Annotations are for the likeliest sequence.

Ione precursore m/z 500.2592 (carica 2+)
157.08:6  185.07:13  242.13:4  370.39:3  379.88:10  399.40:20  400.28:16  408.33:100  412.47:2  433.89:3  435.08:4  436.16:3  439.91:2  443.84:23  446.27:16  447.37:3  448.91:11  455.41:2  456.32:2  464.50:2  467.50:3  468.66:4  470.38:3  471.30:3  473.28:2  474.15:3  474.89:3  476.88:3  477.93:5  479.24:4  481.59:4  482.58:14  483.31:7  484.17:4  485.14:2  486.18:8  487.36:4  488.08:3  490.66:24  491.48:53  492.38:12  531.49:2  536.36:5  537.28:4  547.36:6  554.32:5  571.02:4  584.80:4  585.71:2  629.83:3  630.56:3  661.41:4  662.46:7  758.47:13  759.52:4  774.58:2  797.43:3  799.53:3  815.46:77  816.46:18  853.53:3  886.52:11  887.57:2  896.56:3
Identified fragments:
| m/z | ion |
|---|---|
| 446.27 | y4 |
| 547.36 | y5 +T |
| 661.41 | y6 +N |
| 758.47 | y7 +P |
| 379.88 | y7 2+ |
| 815.46 | y8 +G |
| 408.33 | y8 2+ |
| 886.52 | y9 +A |
| 443.84 | y9 2+ |
| 185.07 | b2 +LA |
| 242.13 | b3 +G |
| 554.32 | b6 +PNT |
| 853.53 | b9 +PSD |
| 797.43 | y8-H2O |
| 399.40 | y8-H2O 2+ |
| 536.36 | b6-H2O |
| 491.48 | p-H2O 2+ |
| 447.37 | y4 iso1 |
| 759.52 | y7 iso1 |
| 816.46 | y8 iso1 |
| 887.57 | y9 iso1 |
Rank 1: LAGPNTPSDK
Confidence: secure
Modified residues: none; Monoisotopic mass: 998.5033 Da; Share of listed intensity explained: 65%; Backbone bonds with an ion: 7 of 9; From protein: Penicillin-binding protein 1A/1B (ponA, P39793); Protein positions: 670-679; Organism: Bacillus subtilis; Residues the ladder does not order: P7-D9

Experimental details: Source species: Bacillus subtilis subsp. subtilis str. 168. Sample conditions: strain: 168 trp+; material: cells (intracellular proteins); extract: Lys-C digest; method: LTQ Orbitrap Elite, CID. The method of fragmentation was CID. MS2 resolution: low (0.5 m/z tolerance).